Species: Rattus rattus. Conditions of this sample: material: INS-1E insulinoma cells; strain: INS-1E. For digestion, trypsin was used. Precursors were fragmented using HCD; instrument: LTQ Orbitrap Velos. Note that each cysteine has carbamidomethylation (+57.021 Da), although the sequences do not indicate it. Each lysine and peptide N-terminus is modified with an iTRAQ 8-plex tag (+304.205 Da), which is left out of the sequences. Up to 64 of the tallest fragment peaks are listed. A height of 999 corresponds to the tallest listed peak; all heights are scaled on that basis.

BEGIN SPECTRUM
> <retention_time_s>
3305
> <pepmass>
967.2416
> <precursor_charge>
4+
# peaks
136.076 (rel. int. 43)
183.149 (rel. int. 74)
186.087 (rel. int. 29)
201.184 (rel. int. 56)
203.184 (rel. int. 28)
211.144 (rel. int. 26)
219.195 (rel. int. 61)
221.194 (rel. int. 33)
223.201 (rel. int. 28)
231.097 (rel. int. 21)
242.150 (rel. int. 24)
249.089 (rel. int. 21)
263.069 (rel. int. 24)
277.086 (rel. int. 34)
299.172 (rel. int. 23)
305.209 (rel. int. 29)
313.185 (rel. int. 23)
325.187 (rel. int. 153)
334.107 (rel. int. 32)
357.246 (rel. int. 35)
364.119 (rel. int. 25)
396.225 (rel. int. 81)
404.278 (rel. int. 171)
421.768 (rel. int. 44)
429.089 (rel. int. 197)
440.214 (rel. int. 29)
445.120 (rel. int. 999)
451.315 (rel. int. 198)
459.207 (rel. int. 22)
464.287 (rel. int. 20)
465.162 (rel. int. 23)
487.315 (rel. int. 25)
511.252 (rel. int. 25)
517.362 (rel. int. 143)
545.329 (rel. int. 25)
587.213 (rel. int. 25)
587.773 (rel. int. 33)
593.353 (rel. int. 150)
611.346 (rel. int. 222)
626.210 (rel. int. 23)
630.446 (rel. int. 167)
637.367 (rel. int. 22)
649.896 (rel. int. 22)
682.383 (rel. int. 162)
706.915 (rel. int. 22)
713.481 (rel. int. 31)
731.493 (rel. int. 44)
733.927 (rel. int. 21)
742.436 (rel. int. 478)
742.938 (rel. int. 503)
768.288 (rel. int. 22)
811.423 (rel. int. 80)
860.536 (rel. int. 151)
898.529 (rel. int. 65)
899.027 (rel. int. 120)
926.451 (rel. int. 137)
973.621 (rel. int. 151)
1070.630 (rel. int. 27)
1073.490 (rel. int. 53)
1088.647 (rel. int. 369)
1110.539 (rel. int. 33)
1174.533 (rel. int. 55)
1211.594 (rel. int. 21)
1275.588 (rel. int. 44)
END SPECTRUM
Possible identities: {"VIITEIDPINALQAAM[+15.9949]EGYEVTTM[+15.9949]DEACK": 0.99}
Mods: oxidation on M16 and oxidation on M24
Elemental formula: C152[13C]14H273N39[15N]2O57S3
Precursor mass error: +2.0 ppm
Share of listed intensity explained: 46%
Bond coverage: 15 of 28
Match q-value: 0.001
Protein match: Adenosylhomocysteinase (Ahcy, P10760)
Residues: 239-267
Order not shown by the fragments: P8-V21
Fragment annotation: 1088.647 (b7), 611.346 (y2), 451.315 (y1), 404.278 (b1), 630.446 (b3), 682.383 (y3), 325.187 (int(PIN)), 860.536 (b5), 973.621 (b6), 517.362 (b2), 926.451 (y5), 396.225 (int(PINA)), 811.423 (y4), 1174.533 (y7), 1073.490 (y6), 731.493 (b4), 1275.588 (y8), 136.076 (imm Y), 587.773 (y7^2), 1110.539 (y7-CH4SO), 334.107 (int(M[+15.9949]EG)), 713.481 (b4-H2O), 440.214 (int(DPIN)), 305.209 (intact tag), 1070.630 (b7-H2O), 364.119 (int(TM[+15.9949]D)), 299.172 (int(INA)), 313.185 (int(ALQ)), 465.162 (int(TTM[+15.9949]D)), 459.207 (int(TEID)), 637.367 (int(PINALQ)), 1211.594 (y8-CH4SO)